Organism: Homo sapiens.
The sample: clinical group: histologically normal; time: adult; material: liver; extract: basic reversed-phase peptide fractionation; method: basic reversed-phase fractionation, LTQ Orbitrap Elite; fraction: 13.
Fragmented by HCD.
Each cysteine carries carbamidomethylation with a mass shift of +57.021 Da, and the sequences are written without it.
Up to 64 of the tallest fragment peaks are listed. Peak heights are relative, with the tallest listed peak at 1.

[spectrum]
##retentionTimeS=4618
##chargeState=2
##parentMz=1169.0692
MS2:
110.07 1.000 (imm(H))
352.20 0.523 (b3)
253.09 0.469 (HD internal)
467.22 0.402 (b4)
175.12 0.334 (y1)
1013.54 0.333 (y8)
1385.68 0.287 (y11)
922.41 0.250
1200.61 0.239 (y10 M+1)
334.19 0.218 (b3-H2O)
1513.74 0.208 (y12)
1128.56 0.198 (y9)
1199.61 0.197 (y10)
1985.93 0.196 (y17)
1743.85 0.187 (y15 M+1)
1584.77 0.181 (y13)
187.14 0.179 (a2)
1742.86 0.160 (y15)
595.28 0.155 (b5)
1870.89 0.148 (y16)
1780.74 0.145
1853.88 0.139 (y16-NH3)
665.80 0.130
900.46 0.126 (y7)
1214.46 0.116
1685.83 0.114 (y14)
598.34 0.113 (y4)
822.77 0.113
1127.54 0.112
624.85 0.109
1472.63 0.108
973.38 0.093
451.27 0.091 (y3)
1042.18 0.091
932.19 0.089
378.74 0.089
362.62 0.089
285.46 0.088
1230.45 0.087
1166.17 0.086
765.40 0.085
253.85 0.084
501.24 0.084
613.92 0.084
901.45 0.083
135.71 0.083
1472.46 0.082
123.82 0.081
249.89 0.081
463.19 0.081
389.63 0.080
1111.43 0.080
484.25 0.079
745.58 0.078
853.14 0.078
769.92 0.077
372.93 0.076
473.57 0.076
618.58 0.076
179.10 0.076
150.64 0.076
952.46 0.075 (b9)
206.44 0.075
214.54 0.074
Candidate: TLHDQGTAQWADLSSQFYLR
Match confidence: confident, 99%
PTMs: none; Chemical formula: C104H153N29O33; Monoisotopic mass: 2336.1186 Da; Precursor mass error: +2.3 ppm; Matched intensity: 63%; Backbone bonds with an ion: 14 of 19; Protein's organism: Homo sapiens; Observed mass: 2336.124 Da